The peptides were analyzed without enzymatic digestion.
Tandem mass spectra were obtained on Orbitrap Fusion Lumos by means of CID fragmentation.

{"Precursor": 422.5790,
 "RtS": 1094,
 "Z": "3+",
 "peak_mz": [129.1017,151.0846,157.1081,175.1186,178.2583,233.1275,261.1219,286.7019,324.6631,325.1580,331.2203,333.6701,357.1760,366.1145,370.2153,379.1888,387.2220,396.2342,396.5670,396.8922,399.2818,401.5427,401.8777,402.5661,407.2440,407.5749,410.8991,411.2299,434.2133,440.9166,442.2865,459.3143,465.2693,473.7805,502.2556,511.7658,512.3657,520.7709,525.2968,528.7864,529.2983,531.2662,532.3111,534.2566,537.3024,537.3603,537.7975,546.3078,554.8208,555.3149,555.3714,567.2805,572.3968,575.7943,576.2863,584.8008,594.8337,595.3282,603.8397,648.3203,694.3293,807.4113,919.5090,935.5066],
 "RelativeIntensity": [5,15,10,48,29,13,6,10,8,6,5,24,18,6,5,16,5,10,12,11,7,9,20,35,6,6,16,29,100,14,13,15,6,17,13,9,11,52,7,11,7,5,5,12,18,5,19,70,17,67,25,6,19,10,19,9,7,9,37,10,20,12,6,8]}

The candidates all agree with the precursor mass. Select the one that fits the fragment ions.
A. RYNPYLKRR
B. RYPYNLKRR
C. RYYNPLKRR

It's A: RYNPYLKRR. The number of matched b and y ions is 13 for A, 11 for B and 11 for C.

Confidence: confident, 99%
Peak annotations:
y1: 175.1186
y2: 331.2203
y3: 459.3143
y4: 572.3968
y4²⁺: 286.7019
y7²⁺: 473.7805
y8²⁺: 555.3149
b3: 434.2133
b4: 531.2662
b5: 694.3293
b6: 807.4113
b7: 935.5066
b8²⁺: 546.3078
y1-H2O: 157.1081
y3-NH3: 442.2865
y4-NH3: 555.3714
y7-NH3²⁺: 465.2693
b8-H2O²⁺: 537.3024
b8-NH3²⁺: 537.7975
PY-CO internal: 233.1275
PY internal: 261.1219